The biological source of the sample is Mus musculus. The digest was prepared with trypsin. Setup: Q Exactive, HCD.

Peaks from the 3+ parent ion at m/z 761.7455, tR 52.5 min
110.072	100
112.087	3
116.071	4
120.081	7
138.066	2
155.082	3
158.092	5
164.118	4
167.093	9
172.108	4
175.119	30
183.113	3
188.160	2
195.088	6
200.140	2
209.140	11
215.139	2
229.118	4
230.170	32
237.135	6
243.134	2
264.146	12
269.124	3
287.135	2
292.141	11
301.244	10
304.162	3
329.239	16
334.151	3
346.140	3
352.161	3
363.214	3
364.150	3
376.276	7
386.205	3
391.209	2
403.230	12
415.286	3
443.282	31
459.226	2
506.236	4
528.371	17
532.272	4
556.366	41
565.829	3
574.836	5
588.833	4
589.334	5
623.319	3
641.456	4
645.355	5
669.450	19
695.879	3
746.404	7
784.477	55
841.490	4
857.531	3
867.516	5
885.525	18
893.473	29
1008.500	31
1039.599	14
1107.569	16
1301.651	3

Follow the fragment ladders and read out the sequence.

From precursor m/z 761.7455 and charge 3+, the neutral mass comes to 2282.215 Da.

y ladder as read from the C-terminus, with water plus a proton (19.018) as the base:
y1 175.119: +156.101 = R
y2 304.162: +129.043 = E
y3 403.230: +99.068 = V
y4 532.272: +129.042 = E
y5 645.355: +113.083 = L/I
y6 746.404: +101.049 = T
y7 893.473: +147.069 = F
y8 1008.500: +115.027 = D
y9 1107.569: +99.069 = V
y11 1301.651: +194.082 = a gap that could be G + H
Last y ion to whole peptide (MH+): 981.57 = an unassigned stretch

b series, N-terminal residue first, counted from a proton (1.007):
b1 329.239: +328.232 = V with the terminal +229.16
b2 443.282: +114.043 = N
b3 556.366: +113.084 = L/I
b4 669.450: +113.084 = L/I
b5 784.477: +115.027 = D
b6 885.525: +101.048 = T
b8 1039.599: +154.074 = a gap that could be G + P

Given the precursor mass, the b ion at 885.525 and the y ion at 1301.651 break bonds that are 97.05 apart: P
Given the precursor mass, the b ion at 1039.599 and the y ion at 1301.651 break bonds that are 57.02 apart: G
Given the precursor mass, the b ion at 1039.599 and the y ion at 1107.569 break bonds that are 137.06 apart: H

Answer: the peptide is (tmt)-VNLIDTPGHVDFTLEVER, with calculated mass 2282.211 Da. The mass differences alone cannot distinguish L from I.

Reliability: near certain
Annotation:
imm(H)	110.07
imm(R-NH3)	112.09
imm(F)	120.08
int PG	155.08
y1-NH3	158.09
int GH-CO	167.09
y1	175.12
int GH	195.09
int HV-CO	209.14
int TL	215.14
int ID	229.12
whole tag	230.17
int HV	237.14
int LE	243.13
y2-NH3	287.14
int PGH	292.14
a1	301.24
y2	304.16
b1	329.24
int DFT-H2O	346.14
int HVD	352.16
int DFT	364.15
y3-NH3	386.21
int PGHV	391.21
y3	403.23
a2	415.29
b2	443.28
int PGHVD	506.24
a3	528.37
y4	532.27
b3	556.37
b9²⁺	588.83
b9²⁺ isotope	589.33
a4	641.46
y5	645.36
b4	669.45
b11²⁺	695.88
y6	746.40
b5	784.48
a6	857.53
b6-H2O	867.52
b6	885.53
y7	893.47
y8	1008.50
b8	1039.60
y9	1107.57
y11	1301.65